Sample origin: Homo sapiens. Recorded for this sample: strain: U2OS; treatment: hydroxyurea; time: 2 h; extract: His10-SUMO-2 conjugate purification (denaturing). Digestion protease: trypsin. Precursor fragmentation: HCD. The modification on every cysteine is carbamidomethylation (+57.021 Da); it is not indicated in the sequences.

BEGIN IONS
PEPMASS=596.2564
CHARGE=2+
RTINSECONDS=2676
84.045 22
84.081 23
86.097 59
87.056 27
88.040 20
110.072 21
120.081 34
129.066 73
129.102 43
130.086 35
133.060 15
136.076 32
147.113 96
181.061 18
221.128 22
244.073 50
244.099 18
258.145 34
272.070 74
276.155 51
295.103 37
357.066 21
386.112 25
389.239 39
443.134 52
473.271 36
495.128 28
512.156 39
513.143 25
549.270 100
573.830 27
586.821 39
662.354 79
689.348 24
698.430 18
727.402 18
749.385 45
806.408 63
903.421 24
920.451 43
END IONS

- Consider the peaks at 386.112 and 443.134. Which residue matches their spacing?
  The step is 57.022; glycine (G) has residue mass 57.021 and matches it.

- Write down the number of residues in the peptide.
  10 residues.

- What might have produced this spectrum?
  (pyro)-QCNGSLCLEK [0.90]

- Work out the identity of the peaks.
  a1 at 84.045; imm K-17 at 84.081; imm L/I at 86.097; imm N at 87.056; y1-18 at 129.102; y1-17 at 130.086; y1 at 147.113; a2 at 244.073; y2-18 at 258.145; b2 at 272.070; y2 at 276.155; b3 at 386.112; y3 at 389.239; b4 at 443.134; b5-18 at 512.156; b5-17 at 513.143; y4 at 549.270; y5 at 662.354; y6 at 749.385; y7 at 806.408; y8-17 at 903.421; y8 at 920.451

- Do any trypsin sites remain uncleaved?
  No, none.

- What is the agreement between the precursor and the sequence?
  With a calculated m/z of 596.2603, the error comes to -6.5 ppm.

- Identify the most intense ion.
  m/z 549.270 is due to y4, that is, the last 4 residues (CLEK), charge 1+.